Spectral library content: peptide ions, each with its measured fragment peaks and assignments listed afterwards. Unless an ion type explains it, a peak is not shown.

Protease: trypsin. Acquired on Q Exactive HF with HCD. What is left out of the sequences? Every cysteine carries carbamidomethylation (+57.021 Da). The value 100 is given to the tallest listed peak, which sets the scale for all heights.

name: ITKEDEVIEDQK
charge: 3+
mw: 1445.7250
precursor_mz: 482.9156
m_z: [129.1022, 130.0864, 147.1128, 187.1440, 215.1389, 257.1608, 258.1444, 275.1717, 358.1617, 390.1974, 474.2179, 501.2348, 502.2179, 519.2407, 632.3250, 716.3439, 731.3885, 815.4180, 1104.5050]
relInt: [100, 12, 22, 37, 10, 9, 21, 15, 3, 10, 4, 6, 6, 16, 17, 9, 3, 4, 3]
annotation: ["y1-H2O", "y1-NH3", "y1", "a2", "b2", "y2-H2O", "y2-NH3", "y2", "internal IED", "y3", "internal TKED", "y4-H2O", "y4-NH3", "y4", "y5", "b6", "y6", "b7", "y9"]
Match probability: 0.99

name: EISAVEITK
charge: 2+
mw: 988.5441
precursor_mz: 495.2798
m_z: [129.1022, 130.0862, 147.1127, 215.1392, 225.1227, 243.1335, 248.1606, 258.1439, 312.1535, 361.2452, 387.1857, 490.2864, 589.3552, 611.2997, 660.3885, 724.3842, 747.4277]
relInt: [100, 53, 86, 98, 11, 18, 25, 20, 11, 13, 16, 20, 24, 31, 51, 29, 29]
annotation: ["y1-H2O", "y1-NH3", "y1", "a2", "b2-H2O", "b2", "y2", "internal SAV", "b3-H2O", "y3", "internal SAVE", "y4", "y5", "b6-H2O", "y6", "b7-H2O", "y7"]
Match probability: 0.99

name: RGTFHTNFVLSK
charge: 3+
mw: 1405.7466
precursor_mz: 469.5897
m_z: [120.0808, 129.1022, 130.0863, 147.1128, 215.1395, 216.1364, 234.1461, 300.1574, 347.2292, 361.1880, 363.1653, 398.6964, 407.7023, 434.2523, 462.2463, 472.2255, 481.2360, 571.3083, 599.3040, 808.4590]
relInt: [46, 100, 34, 40, 10, 8, 24, 5, 8, 5, 6, 7, 14, 15, 32, 5, 12, 4, 11, 6]
annotation: ["imm F", "y1-H2O", "y1-NH3", "y1", "y4-NH3(2+)", "y2-H2O", "y2", "b5(2+)", "y3", "internal NFV", "internal TNF", "b7-H2O(2+)", "b7(2+)", "a4", "b4", "b8-H2O(2+)", "b8(2+)", "a5", "b5", "y7"]
Match probability: 0.99

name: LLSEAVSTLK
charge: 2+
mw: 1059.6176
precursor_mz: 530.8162
m_z: [129.1024, 130.0865, 143.1181, 147.1127, 171.0771, 171.1132, 173.1289, 187.1442, 189.0872, 199.0722, 199.1806, 201.1240, 215.1395, 217.0812, 227.1755, 260.1971, 270.1100, 288.1195, 296.1986, 300.1554, 314.2057, 359.1921, 361.2451, 387.1893, 401.2043, 448.2762, 547.3466, 618.3797, 747.4260, 816.4499, 834.4562, 947.5469]
relInt: [11, 6, 3, 13, 1, 3, 4, 2, 4, 2, 100, 5, 2, 6, 27, 6, 1, 11, 1, 2, 2, 2, 5, 4, 2, 14, 6, 8, 5, 2, 35, 5]
annotation: ["y1-H2O", "y1-NH3", "internal AV-CO", "y1", "internal ST-H2O", "internal AV", "internal LS-CO", "internal TL-CO", "internal ST", "internal SE-H2O", "a2", "internal LS", "internal TL", "internal SE", "b2", "y2", "internal SEA-H2O", "internal SEA", "b3-H2O", "internal EAV", "b3", "internal AVST", "y3", "internal SEAV", "internal LSEA", "y4", "y5", "y6", "y7", "y8-H2O", "y8", "y9"]
Match probability: 0.99

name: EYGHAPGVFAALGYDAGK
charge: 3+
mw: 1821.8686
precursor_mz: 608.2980
m_z: [120.0807, 129.1022, 130.0862, 136.0757, 143.1179, 147.1129, 157.1335, 171.1128, 185.1288, 186.1235, 191.1180, 193.0972, 204.1344, 219.1129, 221.0925, 242.1506, 275.1717, 290.1504, 336.1192, 390.1990, 469.1833, 487.1931, 530.2359, 540.2205, 553.2610, 558.2310, 610.2838, 694.2921, 712.3047, 723.3677, 783.3768, 793.3638, 794.4000, 811.3757, 865.4421, 940.4315, 958.4420, 1012.5038, 1029.4817, 1100.5140]
relInt: [100, 15, 5, 21, 11, 10, 7, 9, 3, 3, 6, 4, 12, 7, 4, 4, 16, 3, 7, 9, 5, 5, 5, 9, 7, 18, 40, 6, 6, 17, 5, 10, 17, 24, 8, 4, 8, 3, 4, 4]
annotation: ["imm F", "y1-H2O", "y1-NH3", "imm Y", "internal LG-CO", "y1", "internal AL-CO", "internal LG", "internal AL", "y2-H2O", "internal FA-CO", "internal YG-CO", "y2", "internal FA", "internal YG", "internal ALG", "y3", "internal FAA", "internal GYD", "y4", "b4-H2O", "b4", "a5", "b5-H2O", "y5", "b5", "y6", "b7-H2O", "b7", "y7", "a8", "b8-H2O", "y8", "b8", "y9", "b9-H2O", "b9", "y10", "b10", "b11"]
Match probability: 0.99

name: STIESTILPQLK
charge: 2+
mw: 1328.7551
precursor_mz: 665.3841
m_z: [129.1022, 130.0862, 147.1129, 161.0920, 171.0765, 189.0871, 260.1965, 284.1612, 302.1733, 339.2042, 413.2011, 431.2150, 485.3096, 598.3950, 711.4844, 812.5270, 899.5585, 1028.6019]
relInt: [60, 20, 34, 16, 14, 24, 16, 38, 7, 19, 9, 10, 100, 23, 10, 12, 29, 22]
annotation: ["y1-H2O", "y1-NH3", "y1", "a2", "b2-H2O", "b2", "y2", "b3-H2O", "b3", "internal LPQ", "b4-H2O", "b4", "y4", "y5", "y6", "y7", "y8", "y9"]
Match probability: 0.99